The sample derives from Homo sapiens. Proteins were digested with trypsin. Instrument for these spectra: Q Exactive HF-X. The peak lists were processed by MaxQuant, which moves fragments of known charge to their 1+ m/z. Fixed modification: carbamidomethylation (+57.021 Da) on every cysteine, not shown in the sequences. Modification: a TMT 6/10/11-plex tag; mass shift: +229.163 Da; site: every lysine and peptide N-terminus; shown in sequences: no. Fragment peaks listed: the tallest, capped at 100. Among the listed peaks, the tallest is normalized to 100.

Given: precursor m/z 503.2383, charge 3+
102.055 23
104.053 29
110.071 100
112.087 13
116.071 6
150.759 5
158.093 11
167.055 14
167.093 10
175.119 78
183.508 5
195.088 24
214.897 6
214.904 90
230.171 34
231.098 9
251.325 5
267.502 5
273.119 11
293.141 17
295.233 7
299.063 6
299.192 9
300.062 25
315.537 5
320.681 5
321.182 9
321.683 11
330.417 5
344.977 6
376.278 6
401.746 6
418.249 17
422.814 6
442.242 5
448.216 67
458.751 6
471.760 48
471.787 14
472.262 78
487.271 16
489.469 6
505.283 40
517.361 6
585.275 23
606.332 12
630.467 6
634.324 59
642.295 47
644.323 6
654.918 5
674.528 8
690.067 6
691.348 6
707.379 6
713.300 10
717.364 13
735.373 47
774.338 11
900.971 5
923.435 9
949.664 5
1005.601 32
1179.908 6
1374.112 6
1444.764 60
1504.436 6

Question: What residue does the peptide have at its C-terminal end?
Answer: Residue: arginine (R).

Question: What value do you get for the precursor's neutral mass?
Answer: With 1.00728 as the proton mass, (m/z − 1.00728) × 3 = 1506.693 Da.

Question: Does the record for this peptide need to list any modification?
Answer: No reportable modification.

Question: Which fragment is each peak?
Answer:
mz,ion
175.119,y1 +R
448.216,y4 +SAD
585.275,y5 +H
293.141,y5^2+
642.295,y6 +G
418.249,b2 +ST
505.283,b3 +S
634.324,b4 +E
735.373,b5 +T
923.435,b7 +MG
158.093,y1-NH3
273.119,y2-NH3
487.271,b3-H2O
717.364,b5-H2O
606.332,a4
707.379,a5
167.093,GH-CO internal
195.088,GH internal
231.098,ET internal
102.055,imm(E)
104.053,imm(M)
110.071,imm(H)
112.087,imm(R-NH3)
230.171,intact tag

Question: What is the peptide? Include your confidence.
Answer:
1. STSETMGHSADR (99%)

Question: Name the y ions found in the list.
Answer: y1, y4, y5 and y6.

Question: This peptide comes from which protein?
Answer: Trifunctional enzyme subunit beta, mitochondrial (HADHB, P55084), residues 218 to 229.

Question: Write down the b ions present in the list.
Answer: b2, b3, b4, b5 and b7.